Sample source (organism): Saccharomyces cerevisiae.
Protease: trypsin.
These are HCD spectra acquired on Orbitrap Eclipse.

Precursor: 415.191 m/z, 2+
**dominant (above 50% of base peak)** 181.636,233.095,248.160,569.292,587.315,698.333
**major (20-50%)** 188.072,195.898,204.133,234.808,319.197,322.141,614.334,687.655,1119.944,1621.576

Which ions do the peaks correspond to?
y5 569.292, y6 698.333, y2 248.160, a2 233.095, y3 319.197, int(SYA) 322.141

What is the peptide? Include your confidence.
MESYATK 99%